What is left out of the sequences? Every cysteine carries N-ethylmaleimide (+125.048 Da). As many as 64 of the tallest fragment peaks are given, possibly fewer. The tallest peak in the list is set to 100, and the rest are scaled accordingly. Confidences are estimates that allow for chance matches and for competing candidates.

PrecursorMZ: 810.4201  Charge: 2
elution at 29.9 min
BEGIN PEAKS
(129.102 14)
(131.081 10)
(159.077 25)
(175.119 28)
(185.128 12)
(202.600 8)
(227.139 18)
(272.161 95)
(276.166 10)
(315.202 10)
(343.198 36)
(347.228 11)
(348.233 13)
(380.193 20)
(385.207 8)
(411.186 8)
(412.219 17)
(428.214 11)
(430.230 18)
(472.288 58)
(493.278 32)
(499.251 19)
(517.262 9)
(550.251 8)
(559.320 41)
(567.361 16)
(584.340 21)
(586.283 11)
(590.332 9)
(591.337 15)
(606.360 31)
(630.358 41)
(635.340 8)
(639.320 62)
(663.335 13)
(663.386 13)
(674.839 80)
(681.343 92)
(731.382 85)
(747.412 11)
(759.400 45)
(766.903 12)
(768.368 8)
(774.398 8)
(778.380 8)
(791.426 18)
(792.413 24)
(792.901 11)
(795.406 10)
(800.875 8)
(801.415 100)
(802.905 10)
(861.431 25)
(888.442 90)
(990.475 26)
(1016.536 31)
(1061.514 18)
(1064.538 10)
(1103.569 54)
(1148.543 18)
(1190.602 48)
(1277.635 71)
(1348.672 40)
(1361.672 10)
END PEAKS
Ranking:
1. SALASSSKEEASPVTR (99%)
PTMs: none; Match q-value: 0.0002; From protein: Nucleosomal histone kinase 1 (ball, Q7KRY6); Position in protein: 553-568; Taxon: Drosophila melanogaster; Order not fixed by the main ion series: P13-V14
Peak identities:
131.081 a2
159.077 b2
175.119 y1
185.128 internal AL
272.161 b3
276.166 y2
315.202 a4
343.198 b4
385.207 internal SPVT
412.219 b5-H2O
430.230 b5
472.288 y4
499.251 b6-H2O
517.262 b6
559.320 y5
586.283 b7-H2O
630.358 y6
639.320 y12++
674.839 y13++
731.382 y14++
759.400 y7
766.903 y15++
801.415 precursor-H2O++
861.431 b9
888.442 y8
990.475 b10
1016.536 y9
1061.514 b11
1103.569 y10
1148.543 b12
1190.602 y11
1277.635 y12
1348.672 y13

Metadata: Sample origin: Drosophila melanogaster. The sample: strain: S2R+; material: cells; silac mix: Hakai knockdown (heavy) vs lacZ control knockdown (light), forward. Proteins were proteolysed with trypsin. Recorded with HCD fragmentation (instrument: Q Exactive Plus).